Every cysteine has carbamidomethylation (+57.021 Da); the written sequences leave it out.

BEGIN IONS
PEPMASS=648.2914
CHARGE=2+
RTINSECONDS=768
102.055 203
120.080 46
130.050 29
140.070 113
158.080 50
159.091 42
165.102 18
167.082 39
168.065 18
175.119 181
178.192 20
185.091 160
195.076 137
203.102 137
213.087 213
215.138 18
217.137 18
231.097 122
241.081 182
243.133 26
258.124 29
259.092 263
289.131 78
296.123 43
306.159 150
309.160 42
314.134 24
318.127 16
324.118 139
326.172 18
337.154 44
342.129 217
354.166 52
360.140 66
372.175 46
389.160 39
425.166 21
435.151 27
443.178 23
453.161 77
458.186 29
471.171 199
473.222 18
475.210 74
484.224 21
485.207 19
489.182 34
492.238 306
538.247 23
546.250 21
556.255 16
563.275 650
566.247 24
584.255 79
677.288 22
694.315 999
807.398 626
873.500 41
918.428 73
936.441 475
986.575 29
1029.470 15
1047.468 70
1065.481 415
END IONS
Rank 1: ETEELMAWMR (prob. 99%)
PTMs: none
Calculated monoisotopic mass: 1294.5686 Da
Intensity explained: 82%
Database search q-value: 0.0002
Residues whose order the peaks leave open: E1-T2
Peak identities: y_1 (175.119), y_2 (306.159), y_3 (492.238), y_4 (563.275), y_5 (694.315), y_6 (807.398), y_7 (936.441), y_8 (1065.481), b_2 (231.097), b_3 (360.140), b_4 (489.182), y_2-NH3 (289.131), y_3-NH3 (475.210), y_4-NH3 (546.250), y_5-NH3 (677.288), y_7-H2O (918.428), y_8-H2O (1047.468), b_2-H2O (213.087), b_3-H2O (342.129), b_4-H2O (471.171), b_5-H2O (584.255), a_1 (102.055), a_2 (203.102), int. EL-CO (215.138), int. EE-H2O (241.081), int. EL (243.133), int. AW (258.124), int. EE (259.092), int. WM (318.127), int. EEL-H2O (354.166), int. EEL (372.175), int. MAW (389.160), int. TEEL (473.222), immonium W (159.091)

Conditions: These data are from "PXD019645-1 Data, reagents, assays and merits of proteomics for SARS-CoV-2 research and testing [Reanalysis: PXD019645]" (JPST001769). The data also served to build spectral libraries for DIA and PRM assays of SARS-CoV-2 proteins. The protease used was trypsin. The data come from Orbitrap Fusion Lumos.